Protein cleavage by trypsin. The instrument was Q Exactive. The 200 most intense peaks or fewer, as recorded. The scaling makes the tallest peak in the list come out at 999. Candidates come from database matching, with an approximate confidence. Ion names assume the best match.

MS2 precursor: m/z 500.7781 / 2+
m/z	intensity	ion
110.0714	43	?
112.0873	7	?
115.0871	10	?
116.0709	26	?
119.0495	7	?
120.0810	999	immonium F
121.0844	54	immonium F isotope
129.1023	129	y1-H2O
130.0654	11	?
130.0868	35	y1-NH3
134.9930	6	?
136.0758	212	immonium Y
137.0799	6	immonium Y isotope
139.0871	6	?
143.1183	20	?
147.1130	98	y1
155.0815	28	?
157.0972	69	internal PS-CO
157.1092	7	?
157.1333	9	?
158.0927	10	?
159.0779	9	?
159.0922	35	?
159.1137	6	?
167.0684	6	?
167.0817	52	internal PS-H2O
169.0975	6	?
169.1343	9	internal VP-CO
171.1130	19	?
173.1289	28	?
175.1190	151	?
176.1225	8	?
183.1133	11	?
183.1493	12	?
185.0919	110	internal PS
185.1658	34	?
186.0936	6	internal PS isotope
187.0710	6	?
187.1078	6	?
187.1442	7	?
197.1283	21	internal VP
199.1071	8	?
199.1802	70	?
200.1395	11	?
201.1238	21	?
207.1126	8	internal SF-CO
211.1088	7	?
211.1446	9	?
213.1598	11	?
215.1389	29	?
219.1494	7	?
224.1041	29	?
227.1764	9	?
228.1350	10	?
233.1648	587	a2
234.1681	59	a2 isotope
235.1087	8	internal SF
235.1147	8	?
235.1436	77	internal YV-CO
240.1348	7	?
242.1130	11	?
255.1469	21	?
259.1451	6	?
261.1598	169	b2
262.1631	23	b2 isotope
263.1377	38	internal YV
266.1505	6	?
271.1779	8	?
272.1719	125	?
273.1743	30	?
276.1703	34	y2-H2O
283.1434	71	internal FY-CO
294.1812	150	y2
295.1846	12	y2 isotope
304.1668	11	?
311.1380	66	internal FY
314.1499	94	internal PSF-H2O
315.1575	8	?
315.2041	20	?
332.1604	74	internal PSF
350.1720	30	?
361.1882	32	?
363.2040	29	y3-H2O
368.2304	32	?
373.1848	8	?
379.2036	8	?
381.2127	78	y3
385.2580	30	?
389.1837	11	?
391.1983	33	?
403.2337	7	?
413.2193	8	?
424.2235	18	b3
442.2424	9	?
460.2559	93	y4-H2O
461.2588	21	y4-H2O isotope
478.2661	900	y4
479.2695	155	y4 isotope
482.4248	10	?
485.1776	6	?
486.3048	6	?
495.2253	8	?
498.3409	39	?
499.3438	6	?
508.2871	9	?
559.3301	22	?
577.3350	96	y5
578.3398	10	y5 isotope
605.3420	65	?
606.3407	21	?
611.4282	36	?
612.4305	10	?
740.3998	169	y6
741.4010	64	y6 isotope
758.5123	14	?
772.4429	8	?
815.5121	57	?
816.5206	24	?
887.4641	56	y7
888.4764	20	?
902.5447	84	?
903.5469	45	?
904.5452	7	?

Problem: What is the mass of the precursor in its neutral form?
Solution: 999.542 Da, which is the difference m/z − 1.00728 multiplied by 2.

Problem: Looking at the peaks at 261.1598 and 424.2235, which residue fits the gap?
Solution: A difference of 163.0637 is observed; it matches tyrosine (Y), residue mass 163.0633.

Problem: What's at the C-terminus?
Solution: K = lysine.

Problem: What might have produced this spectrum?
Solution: LFYVPSFK
Certainty: confident, 99%